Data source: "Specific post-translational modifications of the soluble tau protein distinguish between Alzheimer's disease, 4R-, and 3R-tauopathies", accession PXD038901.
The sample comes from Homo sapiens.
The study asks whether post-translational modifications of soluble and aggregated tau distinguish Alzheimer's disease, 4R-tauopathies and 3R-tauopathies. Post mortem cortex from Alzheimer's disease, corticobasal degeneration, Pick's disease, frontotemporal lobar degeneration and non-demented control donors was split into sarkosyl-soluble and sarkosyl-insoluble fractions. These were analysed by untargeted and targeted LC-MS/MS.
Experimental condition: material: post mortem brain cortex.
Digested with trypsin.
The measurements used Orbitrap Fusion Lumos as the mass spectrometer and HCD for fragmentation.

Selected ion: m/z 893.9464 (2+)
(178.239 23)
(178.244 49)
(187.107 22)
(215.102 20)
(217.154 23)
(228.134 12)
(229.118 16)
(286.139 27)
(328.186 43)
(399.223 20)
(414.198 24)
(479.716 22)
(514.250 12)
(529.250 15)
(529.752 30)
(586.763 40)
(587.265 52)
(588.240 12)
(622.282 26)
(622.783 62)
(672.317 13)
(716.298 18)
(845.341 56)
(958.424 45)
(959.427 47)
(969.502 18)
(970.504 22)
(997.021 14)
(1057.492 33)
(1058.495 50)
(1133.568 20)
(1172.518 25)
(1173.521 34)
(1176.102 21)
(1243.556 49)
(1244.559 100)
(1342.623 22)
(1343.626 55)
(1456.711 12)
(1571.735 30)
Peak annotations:
217.154 y2 +VV
588.240 b5
716.298 b7 +GA
845.341 b8 +E
958.424 b9 +L
479.716 b9(2+)
1057.492 b10 +V
529.250 b10(2+)
1172.518 b11 +D
586.763 b11(2+)
1243.556 b12 +A
622.282 b12(2+)
1342.623 b13 +V
286.139 int(VDA)
328.186 int(LVD)
399.223 int(LVDA)
587.265 b11(2+) iso1
959.427 b9 iso1
1173.521 b11 iso1
Peptide: GHYTEGAELVDAVLDVV (prob. 99%)
Molecular formula: C79H123N19O28 | Calculated monoisotopic mass: 1785.8785 Da | Precursor mass error: -0.1 ppm | Backbone bonds with an ion: 9 of 16 | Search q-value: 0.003 | Peptide ends: one end was not made by the enzyme